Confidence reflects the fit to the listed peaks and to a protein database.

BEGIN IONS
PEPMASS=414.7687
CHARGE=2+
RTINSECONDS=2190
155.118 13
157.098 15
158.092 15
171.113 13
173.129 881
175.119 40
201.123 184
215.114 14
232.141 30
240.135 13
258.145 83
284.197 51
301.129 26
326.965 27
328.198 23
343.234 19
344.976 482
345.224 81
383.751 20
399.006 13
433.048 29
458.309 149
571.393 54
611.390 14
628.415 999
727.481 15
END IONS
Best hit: TVGLIIGR (prob. 99%)
Modifications: none; Explained intensity: 81%; Measured neutral mass: 827.523 Da; Order taken from the database: none
Interpreted peaks:
int. VG	157.10
y1-NH3	158.09
int. GL	171.11
a2	173.13
y1	175.12
b2	201.12
y2-NH3	215.11
y2	232.14
b3-H2O	240.14
b3	258.15
int. GLI	284.20
y3-NH3	328.20
y3	345.22
y4	458.31
y5	571.39
y6-NH3	611.39
y6	628.42
y7	727.48

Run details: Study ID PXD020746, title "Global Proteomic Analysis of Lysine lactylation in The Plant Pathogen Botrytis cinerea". Experimental condition: organism: Botrytis cinerea; strain: B05.10; material: mycelium; genotype: wild type; medium: YEPD; extract: anti-lactyllysine enriched tryptic peptides. Peptides were produced with trypsin as the protease. These are HCD spectra acquired on Q Exactive HF.